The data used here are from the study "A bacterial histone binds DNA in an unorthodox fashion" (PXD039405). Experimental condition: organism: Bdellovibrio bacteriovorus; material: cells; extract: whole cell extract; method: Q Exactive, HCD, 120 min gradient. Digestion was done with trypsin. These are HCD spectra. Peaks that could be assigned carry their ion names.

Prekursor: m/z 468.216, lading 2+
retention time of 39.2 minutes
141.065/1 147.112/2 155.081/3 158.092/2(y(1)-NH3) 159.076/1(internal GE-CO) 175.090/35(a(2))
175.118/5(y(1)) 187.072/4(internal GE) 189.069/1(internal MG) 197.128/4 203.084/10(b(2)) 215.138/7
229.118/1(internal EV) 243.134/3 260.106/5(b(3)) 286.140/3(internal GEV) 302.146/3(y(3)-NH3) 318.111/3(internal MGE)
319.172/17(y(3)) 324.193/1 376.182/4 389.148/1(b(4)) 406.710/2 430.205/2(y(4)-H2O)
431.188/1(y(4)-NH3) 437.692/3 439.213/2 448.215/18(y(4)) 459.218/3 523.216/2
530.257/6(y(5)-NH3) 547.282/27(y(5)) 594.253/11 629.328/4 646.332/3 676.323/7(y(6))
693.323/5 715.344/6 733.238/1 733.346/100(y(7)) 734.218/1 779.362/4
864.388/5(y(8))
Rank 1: AMGEVEGSR
Match confidence: 99%
Calculated monoisotopic mass: 934.4178 Da; Matched intensity: 78%; Backbone bonds with an ion: 7 of 8; Protein: Chemotaxis protein (Bd0663, Q6MQ24)